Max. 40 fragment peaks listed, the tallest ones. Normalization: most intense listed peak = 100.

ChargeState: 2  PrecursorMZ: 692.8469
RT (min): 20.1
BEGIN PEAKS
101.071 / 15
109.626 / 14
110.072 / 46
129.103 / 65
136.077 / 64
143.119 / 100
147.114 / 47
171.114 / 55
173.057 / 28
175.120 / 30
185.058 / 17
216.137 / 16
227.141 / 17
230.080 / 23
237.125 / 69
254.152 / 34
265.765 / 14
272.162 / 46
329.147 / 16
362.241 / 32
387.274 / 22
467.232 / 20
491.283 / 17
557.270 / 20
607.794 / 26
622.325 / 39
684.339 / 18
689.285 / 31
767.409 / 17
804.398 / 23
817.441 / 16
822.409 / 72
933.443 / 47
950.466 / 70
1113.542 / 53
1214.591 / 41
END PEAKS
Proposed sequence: GLTYQEAMESKK
Confidence in the match: firm
Other possibilities: none
Mods: none | Elemental formula: C59H97N15O21S | Monoisotopic mass: 1383.6704 Da | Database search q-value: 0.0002 | From protein: Large ribosomal subunit protein mL60 (MRPL31, P14063) | Species: Saccharomyces cerevisiae | Observed mass: 1383.679 Da
Interpreted peaks:
y1 147.114
y3 362.241
y4 491.283
y5 622.325
y7 822.409
y8 950.466
y9 1113.542
y9^2 557.270
y10 1214.591
y10^2 607.794
b2 171.114
b3 272.162
y1-H2O 129.103
y7-H2O 804.398
y8-NH3 933.443
b3-H2O 254.152
a2 143.119
parent-NH3^2 684.339
SK internal 216.137
QEA internal 329.147
Imm-Q 101.071
Imm-Y 136.077

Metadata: The sample material stems from Saccharomyces cerevisiae. Recorded for this sample: material: mitochondria; genotype: fmp40 deletion; method: Orbitrap Exploris 480, DDA positive mode. The digesting enzyme was trypsin. Ions fragmented via HCD.